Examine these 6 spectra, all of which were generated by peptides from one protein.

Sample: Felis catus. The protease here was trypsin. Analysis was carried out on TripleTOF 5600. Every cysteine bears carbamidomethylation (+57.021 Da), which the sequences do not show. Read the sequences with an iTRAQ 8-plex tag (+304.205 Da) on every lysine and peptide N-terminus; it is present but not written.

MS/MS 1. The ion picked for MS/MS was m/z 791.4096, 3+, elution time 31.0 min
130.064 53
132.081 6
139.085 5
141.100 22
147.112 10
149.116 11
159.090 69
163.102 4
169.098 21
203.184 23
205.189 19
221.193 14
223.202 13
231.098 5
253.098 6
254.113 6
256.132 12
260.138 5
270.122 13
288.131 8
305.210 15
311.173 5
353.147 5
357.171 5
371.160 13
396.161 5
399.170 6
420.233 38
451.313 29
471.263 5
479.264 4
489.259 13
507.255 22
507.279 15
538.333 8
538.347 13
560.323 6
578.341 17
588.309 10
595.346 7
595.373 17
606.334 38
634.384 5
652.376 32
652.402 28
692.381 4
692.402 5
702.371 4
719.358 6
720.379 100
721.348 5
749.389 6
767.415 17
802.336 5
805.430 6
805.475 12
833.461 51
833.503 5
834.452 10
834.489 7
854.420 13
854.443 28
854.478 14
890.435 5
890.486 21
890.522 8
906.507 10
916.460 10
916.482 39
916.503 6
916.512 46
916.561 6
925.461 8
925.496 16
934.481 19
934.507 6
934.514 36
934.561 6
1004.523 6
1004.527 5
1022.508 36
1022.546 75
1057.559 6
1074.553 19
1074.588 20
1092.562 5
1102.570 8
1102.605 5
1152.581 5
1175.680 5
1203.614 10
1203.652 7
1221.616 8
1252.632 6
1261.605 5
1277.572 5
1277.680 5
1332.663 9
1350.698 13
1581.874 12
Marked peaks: 451.31 [y1 +K], 538.35 [y2 +S], 595.37 [y3 +G], 652.40 [y4 +G], 767.42 [y5 +D], 854.44 [y6 +S], 925.50 [y7 +A], 1022.55 [y8 +P], 1252.63 [y10 +TE], 420.23 [b1 +D], 507.28 [b2 +S], 606.33 [b3 +V], 720.38 [b4 +N], 833.46 [b5 +L], 934.51 [b6 +T], 1350.70 [b9 +WTE], 634.38 [y4-H2O], 1004.53 [y8-H2O], 489.26 [b2-H2O], 702.37 [b4-H2O], 916.50 [b6-H2O], 1102.57 [b7-H2O], 1203.61 [b8-H2O], 1332.66 [b9-H2O], 578.34 [a3], 141.10 [internal-PA-CO], 169.10 [internal-PA], 231.10 [internal-TE], 260.14 [internal-TW-CO], 270.12 [internal-TW-H2O], 288.13 [internal-TW], 159.09 [imm(W)], 305.21 [tag ion]
Rank 1: DSVNLTWTEPASDGGSK
Match confidence: 0.99

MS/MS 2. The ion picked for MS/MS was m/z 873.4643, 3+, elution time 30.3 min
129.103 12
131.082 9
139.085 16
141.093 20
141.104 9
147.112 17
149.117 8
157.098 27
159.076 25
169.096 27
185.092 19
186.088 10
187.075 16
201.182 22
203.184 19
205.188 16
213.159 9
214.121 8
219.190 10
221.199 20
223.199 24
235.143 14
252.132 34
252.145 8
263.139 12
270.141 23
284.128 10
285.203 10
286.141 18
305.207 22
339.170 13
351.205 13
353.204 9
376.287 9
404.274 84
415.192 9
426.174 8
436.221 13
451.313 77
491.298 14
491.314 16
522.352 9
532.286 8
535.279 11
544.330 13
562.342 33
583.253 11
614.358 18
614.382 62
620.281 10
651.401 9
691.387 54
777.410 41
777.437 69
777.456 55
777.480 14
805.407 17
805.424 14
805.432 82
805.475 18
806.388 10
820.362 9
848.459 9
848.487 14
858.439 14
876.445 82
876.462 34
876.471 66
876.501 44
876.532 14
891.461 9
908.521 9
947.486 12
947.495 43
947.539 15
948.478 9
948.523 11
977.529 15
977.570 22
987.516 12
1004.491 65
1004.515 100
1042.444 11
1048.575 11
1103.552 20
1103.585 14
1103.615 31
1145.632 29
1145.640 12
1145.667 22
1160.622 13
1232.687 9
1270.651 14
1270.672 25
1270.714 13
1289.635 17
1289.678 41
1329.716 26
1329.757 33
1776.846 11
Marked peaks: 451.31 [y1 +K], 614.38 [y2 +Y], 777.44 [y3 +Y], 876.50 [y4 +V], 977.57 [y5 +T], 1048.58 [y6 +A], 1145.64 [y7 +P], 1232.69 [y8 +S], 1329.72 [y9 +P], 404.27 [b1 +V], 491.31 [b2 +S], 562.34 [b3 +A], 691.39 [b4 +E], 805.43 [b5 +N], 876.47 [b6 +A], 947.50 [b7 +A], 1004.52 [b8 +G], 1103.62 [b9 +V], 1160.62 [b10 +G], 1289.68 [b11 +E], 544.33 [b3-H2O], 858.44 [b6-H2O], 987.52 [b8-NH3], 376.29 [a1], 131.08 [internal-SA-CO], 159.08 [internal-SA], 169.10 [internal-PA], 185.09 [internal-PS], 186.09 [internal-NA], 235.14 [internal-VY-CO], 252.13 [internal-PAT-H2O], 263.14 [internal-VY], 270.14 [internal-PAT]
Rank 1: VSAENAAGVGEPSPATVYYK
Match confidence: 0.99

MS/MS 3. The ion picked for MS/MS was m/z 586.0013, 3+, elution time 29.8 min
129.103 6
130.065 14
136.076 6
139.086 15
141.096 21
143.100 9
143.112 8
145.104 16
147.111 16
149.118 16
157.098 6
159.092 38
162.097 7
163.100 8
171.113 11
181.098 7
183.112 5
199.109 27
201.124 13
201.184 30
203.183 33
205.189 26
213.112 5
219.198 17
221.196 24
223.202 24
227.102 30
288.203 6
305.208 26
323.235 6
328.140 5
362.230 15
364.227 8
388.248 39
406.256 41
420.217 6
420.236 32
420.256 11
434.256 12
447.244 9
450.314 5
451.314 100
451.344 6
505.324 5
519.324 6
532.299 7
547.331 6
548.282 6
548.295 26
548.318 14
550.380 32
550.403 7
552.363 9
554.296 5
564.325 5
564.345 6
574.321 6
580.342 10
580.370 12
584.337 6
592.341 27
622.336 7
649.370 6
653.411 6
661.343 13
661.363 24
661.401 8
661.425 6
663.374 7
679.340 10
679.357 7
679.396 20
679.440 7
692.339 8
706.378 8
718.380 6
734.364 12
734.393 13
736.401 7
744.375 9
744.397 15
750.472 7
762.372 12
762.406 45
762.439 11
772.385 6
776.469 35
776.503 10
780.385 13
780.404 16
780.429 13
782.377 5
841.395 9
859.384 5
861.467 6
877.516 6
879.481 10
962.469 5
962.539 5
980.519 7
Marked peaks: 451.31 [y1 +K], 550.38 [y2 +V], 679.44 [y3 +E], 776.47 [y4 +P], 877.52 [y5 +T], 406.26 [b1 +T], 592.34 [b2 +W], 679.36 [b3 +S], 780.43 [b4 +T], 879.48 [b5 +V], 980.52 [b6 +T], 661.43 [y3-H2O], 574.32 [b2-H2O], 661.36 [b3-H2O], 762.41 [b4-H2O], 861.47 [b5-H2O], 962.54 [b6-H2O], 564.35 [a2], 580.34 [precursor-NH3 3+], 159.09 [imm(W)], 305.21 [tag ion]
Rank 1: TWSTVTPEVK
Match confidence: 0.99

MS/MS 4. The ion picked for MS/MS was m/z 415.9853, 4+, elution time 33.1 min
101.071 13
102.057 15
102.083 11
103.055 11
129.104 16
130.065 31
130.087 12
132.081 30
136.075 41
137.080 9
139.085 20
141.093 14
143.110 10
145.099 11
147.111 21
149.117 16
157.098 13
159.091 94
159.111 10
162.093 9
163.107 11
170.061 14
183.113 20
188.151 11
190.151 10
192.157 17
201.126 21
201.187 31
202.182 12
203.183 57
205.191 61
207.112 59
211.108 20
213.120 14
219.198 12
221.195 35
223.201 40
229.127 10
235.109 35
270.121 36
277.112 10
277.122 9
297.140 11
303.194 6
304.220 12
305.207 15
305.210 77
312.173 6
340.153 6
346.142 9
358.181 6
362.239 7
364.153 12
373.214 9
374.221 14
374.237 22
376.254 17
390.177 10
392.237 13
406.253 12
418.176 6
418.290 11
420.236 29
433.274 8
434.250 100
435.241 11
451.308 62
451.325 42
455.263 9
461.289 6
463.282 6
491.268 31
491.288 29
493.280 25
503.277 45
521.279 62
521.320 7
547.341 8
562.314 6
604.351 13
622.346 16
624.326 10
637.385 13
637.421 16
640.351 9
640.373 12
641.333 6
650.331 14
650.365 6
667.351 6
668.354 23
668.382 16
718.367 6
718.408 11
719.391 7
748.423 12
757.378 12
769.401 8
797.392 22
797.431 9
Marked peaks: 451.33 [y1 +K], 637.39 [y2 +W], 434.25 [b1 +E], 521.28 [b2 +S], 668.35 [b3 +F], 797.39 [b4 +E], 748.42 [y3-NH3], 562.31 [y6-NH3 2+], 503.28 [b2-H2O], 650.33 [b3-H2O], 406.25 [a1], 493.28 [a2], 640.35 [a3], 769.40 [a4], 101.07 [imm(Q)], 159.09 [imm(W)], 305.21 [tag ion]
Rank 1: ESFEVQWK
Match confidence: 0.99

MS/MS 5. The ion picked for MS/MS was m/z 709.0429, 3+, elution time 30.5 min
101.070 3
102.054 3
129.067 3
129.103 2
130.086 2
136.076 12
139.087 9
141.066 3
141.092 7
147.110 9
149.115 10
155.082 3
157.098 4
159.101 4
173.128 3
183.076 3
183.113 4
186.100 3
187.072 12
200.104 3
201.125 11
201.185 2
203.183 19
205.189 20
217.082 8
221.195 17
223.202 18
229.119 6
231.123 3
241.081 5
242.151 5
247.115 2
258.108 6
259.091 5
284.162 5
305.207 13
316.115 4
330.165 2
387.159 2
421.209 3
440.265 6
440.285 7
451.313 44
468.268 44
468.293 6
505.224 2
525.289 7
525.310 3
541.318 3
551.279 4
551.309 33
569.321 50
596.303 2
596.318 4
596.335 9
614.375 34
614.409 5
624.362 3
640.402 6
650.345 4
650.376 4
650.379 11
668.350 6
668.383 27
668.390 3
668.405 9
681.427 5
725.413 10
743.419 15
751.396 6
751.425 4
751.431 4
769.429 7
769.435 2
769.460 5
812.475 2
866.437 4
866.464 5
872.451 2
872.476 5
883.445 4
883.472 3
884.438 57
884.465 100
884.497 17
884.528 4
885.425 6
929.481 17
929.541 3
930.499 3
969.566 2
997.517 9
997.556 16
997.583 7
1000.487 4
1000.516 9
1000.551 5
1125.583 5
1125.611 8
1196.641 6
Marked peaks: 451.31 [y1 +K], 614.38 [y2 +Y], 743.42 [y3 +E], 872.48 [y4 +E], 929.48 [y5 +G], 1000.52 [y6 +A], 468.27 [b1 +Y], 569.32 [b2 +T], 668.39 [b3 +V], 769.44 [b4 +T], 884.47 [b5 +D], 997.56 [b6 +L], 1125.61 [b7 +Q], 1196.64 [b8 +A], 725.41 [y3-H2O], 551.31 [b2-H2O], 650.38 [b3-H2O], 751.43 [b4-H2O], 866.46 [b5-H2O], 440.29 [a1], 541.32 [a2], 640.40 [a3], 187.07 [internal-GE], 200.10 [internal-QA], 217.08 [internal-TD], 229.12 [internal-DL], 241.08 [internal-EE-H2O], 242.15 [internal-LQ], 258.11 [internal-AGE], 259.09 [internal-EE], 316.12 [internal-GEE], 330.17 [internal-TDL], 101.07 [imm(Q)], 102.05 [imm(E)], 136.08 [imm(Y)]
Rank 1: YTVTDLQAGEEYK
Match confidence: 0.99

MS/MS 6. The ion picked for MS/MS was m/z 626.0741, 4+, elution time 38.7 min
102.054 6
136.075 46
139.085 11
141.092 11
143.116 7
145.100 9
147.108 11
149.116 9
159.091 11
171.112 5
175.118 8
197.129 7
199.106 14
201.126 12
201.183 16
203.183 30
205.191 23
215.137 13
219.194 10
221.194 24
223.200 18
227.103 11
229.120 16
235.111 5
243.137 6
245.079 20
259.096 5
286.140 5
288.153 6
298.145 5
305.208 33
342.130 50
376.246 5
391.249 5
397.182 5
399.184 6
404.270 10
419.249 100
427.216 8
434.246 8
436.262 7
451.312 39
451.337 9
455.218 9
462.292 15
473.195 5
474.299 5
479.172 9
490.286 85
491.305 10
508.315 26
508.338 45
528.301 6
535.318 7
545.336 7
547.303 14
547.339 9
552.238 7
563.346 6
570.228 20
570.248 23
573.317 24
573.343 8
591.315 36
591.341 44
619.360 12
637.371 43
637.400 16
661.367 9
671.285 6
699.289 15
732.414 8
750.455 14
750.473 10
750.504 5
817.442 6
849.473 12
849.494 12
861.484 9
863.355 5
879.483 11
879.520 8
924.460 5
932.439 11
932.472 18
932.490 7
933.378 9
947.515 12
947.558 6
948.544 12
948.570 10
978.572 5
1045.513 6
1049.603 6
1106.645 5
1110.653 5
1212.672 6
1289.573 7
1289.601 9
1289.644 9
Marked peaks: 451.31 [y1 +K], 508.34 [y2 +G], 637.37 [y3 +E], 750.47 [y4 +I], 879.52 [y5 +E], 978.57 [y6 +V], 1049.60 [y7 +A], 1212.67 [y8 +Y], 419.25 [b1 +N], 490.29 [b2 +A], 591.34 [b3 +T], 817.44 [b5 +PE], 932.47 [b6 +D], 1289.60 [b9 +IDE], 491.31 [y2-NH3], 619.36 [y3-H2O], 861.48 [y5-H2O], 462.29 [a2], 563.35 [a3], 342.13 [internal-PED], 399.18 [internal-ATPE], 479.17 [internal-DEYA], 102.05 [imm(E)], 136.08 [imm(Y)]
Rank 1: NATPEDIDEYAVEIEGK
Match confidence: 0.99

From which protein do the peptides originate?
Titin (TTN, A0ABI8A553).